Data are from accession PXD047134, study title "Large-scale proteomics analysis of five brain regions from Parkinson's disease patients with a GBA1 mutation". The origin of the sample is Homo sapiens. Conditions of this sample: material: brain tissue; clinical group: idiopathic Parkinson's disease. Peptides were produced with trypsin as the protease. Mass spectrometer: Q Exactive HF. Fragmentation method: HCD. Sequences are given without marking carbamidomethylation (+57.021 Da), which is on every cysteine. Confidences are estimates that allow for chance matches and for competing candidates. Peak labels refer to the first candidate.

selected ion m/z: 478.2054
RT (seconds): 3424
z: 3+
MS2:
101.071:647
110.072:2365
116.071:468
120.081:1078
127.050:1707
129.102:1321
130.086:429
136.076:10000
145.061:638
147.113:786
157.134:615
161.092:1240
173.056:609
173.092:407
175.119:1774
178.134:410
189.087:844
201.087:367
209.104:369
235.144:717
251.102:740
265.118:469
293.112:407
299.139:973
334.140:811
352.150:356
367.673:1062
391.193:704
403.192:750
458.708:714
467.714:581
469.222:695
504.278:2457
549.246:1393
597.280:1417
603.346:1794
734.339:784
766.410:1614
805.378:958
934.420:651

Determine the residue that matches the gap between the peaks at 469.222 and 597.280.
The difference is 128.058, which corresponds to glutamine (Q), residue mass 128.059.

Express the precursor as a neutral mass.
M = (m/z − 1.00728) × 3 = 1431.594 Da.

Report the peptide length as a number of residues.
Its length is 11 residues.

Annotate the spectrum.
175.119 -> y1 +R | 469.222 -> y3 +MY | 597.280 -> y4 +Q | 734.339 -> y5 +H | 367.673 -> y5(2+) | 805.378 -> y6 +A | 403.192 -> y6(2+) | 934.420 -> y7 +E | 467.714 -> y7(2+) | 549.246 -> y8(2+) +Y | 173.056 -> b2 +GD | 458.708 -> y7-H2O(2+) | 145.061 -> a2 | 173.092 -> internal EA-CO | 201.087 -> internal EA | 209.104 -> internal AH | 265.118 -> internal YE-CO | 293.112 -> internal YE | 101.071 -> imm(Q) | 110.072 -> imm(H) | 136.076 -> imm(Y)

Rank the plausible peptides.
GDYYEAHQMYR
Match probability: 99%
Competing matches: none

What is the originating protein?
Golgi to ER traffic protein 4 homolog (GET4, Q7L5D6), residues 37 to 47.